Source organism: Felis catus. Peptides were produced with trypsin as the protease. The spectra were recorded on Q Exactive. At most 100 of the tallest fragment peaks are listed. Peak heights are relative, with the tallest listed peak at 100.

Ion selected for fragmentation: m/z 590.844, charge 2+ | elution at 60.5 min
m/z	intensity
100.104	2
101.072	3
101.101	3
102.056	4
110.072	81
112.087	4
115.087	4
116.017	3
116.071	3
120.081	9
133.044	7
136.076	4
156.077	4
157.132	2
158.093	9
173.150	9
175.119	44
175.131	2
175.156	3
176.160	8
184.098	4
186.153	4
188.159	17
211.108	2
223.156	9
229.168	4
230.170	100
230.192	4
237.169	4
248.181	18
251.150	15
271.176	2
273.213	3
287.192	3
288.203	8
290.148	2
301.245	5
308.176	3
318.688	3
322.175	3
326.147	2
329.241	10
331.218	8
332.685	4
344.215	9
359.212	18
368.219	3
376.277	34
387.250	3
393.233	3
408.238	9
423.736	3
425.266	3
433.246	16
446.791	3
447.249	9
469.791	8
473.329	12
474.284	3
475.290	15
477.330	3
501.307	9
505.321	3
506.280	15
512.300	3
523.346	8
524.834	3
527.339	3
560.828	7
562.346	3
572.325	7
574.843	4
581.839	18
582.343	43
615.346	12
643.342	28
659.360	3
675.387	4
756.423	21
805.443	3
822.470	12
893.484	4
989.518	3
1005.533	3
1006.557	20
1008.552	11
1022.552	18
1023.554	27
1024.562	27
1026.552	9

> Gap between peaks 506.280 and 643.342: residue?
Observed 137.062, residue mass 137.059, matched to histidine (H).

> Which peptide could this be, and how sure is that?
(tmt)-EFHLHLR - 95%

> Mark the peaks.
175.119 = y1 +R, 288.203 = y2 +L, 425.266 = y3 +H, 822.470 = y6 +FHL, 359.212 = b1 +(tmt)-E, 506.280 = b2 +F, 643.342 = b3 +H, 756.423 = b4 +L, 893.484 = b5 +H, 447.249 = b5²⁺, 1006.557 = b6 +L, 158.093 = y1-NH3, 271.176 = y2-NH3, 408.238 = y3-NH3, 805.443 = y6-NH3, 331.218 = a1, 615.346 = a3, 581.839 = precursor-H2O²⁺, 102.056 = E immonium, 110.072 = H immonium, 112.087 = R-NH3 immonium, 120.081 = F immonium, 230.170 = cleaved tag

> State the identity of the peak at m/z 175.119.
mz=175.119; ion=y1; description=the last residue (R), charge 1+

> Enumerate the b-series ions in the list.
b1, b2, b3, b4, b5 and b6.

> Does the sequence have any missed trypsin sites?
Missed cleavages: none.